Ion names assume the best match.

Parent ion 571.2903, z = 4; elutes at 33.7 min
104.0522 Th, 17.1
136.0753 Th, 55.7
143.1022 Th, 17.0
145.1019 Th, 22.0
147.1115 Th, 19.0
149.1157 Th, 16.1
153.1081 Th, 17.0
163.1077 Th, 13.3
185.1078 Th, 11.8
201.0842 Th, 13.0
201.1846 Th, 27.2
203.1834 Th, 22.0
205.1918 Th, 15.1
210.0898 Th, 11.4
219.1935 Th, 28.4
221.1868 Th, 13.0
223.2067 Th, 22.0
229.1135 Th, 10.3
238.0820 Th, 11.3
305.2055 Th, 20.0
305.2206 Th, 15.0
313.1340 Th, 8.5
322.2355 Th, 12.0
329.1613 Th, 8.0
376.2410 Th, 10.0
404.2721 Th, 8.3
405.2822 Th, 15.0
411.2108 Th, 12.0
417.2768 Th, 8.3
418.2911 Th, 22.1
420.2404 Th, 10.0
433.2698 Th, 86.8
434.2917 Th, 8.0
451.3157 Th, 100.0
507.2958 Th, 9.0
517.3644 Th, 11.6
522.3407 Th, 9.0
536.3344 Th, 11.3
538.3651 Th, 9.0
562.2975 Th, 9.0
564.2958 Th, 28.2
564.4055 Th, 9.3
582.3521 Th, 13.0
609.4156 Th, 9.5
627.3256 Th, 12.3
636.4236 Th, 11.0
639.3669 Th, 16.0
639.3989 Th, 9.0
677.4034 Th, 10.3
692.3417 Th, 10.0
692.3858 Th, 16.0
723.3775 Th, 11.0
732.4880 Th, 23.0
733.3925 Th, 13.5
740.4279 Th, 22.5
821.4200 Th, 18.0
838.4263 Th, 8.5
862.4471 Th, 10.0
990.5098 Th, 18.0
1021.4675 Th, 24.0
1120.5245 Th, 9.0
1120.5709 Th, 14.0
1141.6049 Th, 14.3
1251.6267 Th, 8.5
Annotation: 104.05 imm. M, 136.08 imm. Y, 405.28 a1, 433.27 b1, 434.29 y1-NH3, 451.32 y1, 582.35 y2, 740.43 y4, 821.42 b4, 1120.57 b7
Suggested sequence: (itraq8)-QMQEAEVMYQTGMK(itraq8)
Posterior probability: 90%
Modifications: an iTRAQ 8-plex tag on the N-terminus and an iTRAQ 8-plex tag on K14
Elemental formula: C83[13C]14H160N24[15N]2O30S3
Error: -2.0 ppm
Matched intensity: 32%
Bonds covered: 6 of 13
Source protein: Fibronectin type-II domain-containing protein (SEL1L, A0ABI7XVY0)
Residues: 180-193

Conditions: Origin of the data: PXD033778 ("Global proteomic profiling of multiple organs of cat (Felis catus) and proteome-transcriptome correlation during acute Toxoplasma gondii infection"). The material is from Felis catus. Recorded for this sample: time: 7 days post-infection. Peptides were produced with trypsin as the protease. The spectra were recorded on TripleTOF 5600.